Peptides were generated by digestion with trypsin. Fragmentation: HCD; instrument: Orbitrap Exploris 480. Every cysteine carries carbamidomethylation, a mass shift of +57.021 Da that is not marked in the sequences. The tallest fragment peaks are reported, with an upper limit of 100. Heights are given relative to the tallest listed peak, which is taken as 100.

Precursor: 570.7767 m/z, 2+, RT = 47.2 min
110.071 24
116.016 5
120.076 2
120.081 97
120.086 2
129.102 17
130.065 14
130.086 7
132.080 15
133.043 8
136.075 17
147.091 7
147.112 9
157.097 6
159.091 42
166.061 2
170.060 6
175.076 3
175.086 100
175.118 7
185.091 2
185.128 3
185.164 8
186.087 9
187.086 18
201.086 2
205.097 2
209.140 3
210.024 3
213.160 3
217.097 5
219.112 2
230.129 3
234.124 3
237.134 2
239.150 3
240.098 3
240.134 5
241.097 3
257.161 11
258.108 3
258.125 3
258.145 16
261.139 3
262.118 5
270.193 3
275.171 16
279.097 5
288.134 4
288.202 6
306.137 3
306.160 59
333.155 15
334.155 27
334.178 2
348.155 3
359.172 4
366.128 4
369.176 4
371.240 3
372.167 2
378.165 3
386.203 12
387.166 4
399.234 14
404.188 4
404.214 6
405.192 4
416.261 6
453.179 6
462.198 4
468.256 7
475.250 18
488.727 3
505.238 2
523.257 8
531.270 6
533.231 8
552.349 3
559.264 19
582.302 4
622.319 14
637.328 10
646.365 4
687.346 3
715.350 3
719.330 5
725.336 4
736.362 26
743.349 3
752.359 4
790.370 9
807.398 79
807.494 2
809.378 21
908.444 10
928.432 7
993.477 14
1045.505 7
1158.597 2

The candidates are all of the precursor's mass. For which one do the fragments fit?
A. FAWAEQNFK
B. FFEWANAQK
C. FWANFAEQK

Option C, FWANFAEQK. How many b and y ions match? 5 for A, 3 for B and 10 for C.

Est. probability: 0.99
Annotation: 120.08 = F immonium; 129.10 = y1-H2O; 130.09 = y1-NH3; 147.11 = y1; 159.09 = W immonium; 186.09 = int. AN; 201.09 = int. AE; 219.11 = int. FA; 230.13 = int. WA-CO; 234.12 = int. NF-CO; 240.10 = int. EQ-H2O; 257.16 = y2-H2O; 258.11 = int. EQ; 258.13 = int. WA; 258.15 = y2-NH3; 262.12 = int. NF; 275.17 = y2; 306.16 = a2; 333.16 = int. ANF; 334.16 = b2; 348.16 = int. FAE; 372.17 = int. WAN; 386.20 = y3-H2O; 404.21 = y3; 405.19 = b3; 462.20 = int. NFAE; 475.25 = y4; 488.73 = y8-NH3^2+; 622.32 = y5; 719.33 = b6-H2O; 736.36 = y6; 790.37 = y7-NH3; 807.40 = y7; 993.48 = y8